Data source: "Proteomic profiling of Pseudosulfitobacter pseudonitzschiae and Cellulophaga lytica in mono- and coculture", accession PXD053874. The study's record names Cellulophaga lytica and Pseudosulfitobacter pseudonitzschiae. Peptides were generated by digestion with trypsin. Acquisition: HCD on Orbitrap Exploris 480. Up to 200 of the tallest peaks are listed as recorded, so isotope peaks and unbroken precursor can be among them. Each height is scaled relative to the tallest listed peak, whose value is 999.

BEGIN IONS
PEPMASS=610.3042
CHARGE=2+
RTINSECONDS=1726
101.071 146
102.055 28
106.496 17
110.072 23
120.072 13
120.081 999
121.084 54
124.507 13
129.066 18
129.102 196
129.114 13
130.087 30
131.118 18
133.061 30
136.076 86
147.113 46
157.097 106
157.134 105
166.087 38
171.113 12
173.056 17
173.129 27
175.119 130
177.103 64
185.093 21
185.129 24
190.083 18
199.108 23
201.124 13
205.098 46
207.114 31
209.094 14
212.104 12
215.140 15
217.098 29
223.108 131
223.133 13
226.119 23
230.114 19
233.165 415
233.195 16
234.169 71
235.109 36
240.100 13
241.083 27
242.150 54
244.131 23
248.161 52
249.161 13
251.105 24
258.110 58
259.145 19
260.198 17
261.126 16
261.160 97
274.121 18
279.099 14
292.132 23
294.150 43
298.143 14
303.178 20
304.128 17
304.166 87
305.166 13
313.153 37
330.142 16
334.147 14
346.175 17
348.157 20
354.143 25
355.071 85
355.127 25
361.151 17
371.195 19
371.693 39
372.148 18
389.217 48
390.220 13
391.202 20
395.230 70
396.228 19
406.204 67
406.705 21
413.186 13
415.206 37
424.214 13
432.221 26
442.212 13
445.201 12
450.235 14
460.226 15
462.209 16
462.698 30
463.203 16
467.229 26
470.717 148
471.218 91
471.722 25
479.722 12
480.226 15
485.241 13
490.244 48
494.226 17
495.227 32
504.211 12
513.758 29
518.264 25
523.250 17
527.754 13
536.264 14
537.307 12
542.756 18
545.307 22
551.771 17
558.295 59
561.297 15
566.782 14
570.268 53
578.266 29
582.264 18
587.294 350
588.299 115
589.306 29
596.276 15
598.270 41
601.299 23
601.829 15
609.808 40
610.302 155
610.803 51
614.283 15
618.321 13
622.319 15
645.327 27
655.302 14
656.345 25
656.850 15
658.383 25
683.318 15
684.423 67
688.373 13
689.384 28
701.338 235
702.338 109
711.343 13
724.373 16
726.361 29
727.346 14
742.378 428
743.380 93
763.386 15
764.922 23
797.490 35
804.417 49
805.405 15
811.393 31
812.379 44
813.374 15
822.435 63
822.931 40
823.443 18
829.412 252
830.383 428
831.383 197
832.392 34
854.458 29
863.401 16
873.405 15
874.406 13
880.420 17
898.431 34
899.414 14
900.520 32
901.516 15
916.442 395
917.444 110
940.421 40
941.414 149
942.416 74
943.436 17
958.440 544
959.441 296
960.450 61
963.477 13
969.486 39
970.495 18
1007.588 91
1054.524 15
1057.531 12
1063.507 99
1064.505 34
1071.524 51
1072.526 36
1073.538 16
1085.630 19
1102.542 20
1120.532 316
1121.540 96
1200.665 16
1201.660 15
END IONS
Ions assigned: 120.081 Imm-F, 742.378 y6, 916.442 y8, 1120.532 y10, 829.412 y7, 129.102 a2, 610.302 parent^2+, 223.108 internal SY-CO, 917.444 y8 isotope, 157.097 b2, 1063.507 y9, 1121.540 y10 isotope, 743.380 y6 isotope, 304.166 b3, 136.076 Imm-Y, 395.230 y3, 406.204 y7-H2O^2+, 177.103 internal GF-CO, 558.295 y4, 121.084 Imm-F isotope, 248.161 y2, 610.803 parent^2+ isotope, 205.098 internal GF, 147.113 y1, 812.379 y7-NH3, 371.693 y6^2+, 415.206 y7^2+, 235.109 internal FS, 1064.505 y9 isotope, 898.431 y8-H2O, 495.227 internal PSYF, 207.114 internal FS-CO, 811.393 y7-H2O, 130.087 y1-NH3, 217.098 internal FS-H2O, 645.327 y5, 251.105 internal SY, 601.299 parent-H2O^2+, 292.132 internal GFS, 406.705 y7-H2O^2+ isotope, 185.093 internal SP, 348.157 internal PSY, 391.202 b4, 274.121 internal GFS-H2O, 551.771 y10-H2O^2+, 523.250 y9-H2O^2+, 724.373 y6-H2O, 596.276 internal PSYFT, 899.414 y8-NH3, 305.166 b3 isotope
Putative peptide: VGFSSPSYFTK
Assignment confidence: 99%
Modifications: none
Error: +1.4 ppm
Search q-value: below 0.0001
Measured neutral mass: 1218.594 Da
Stretches of unproven order: none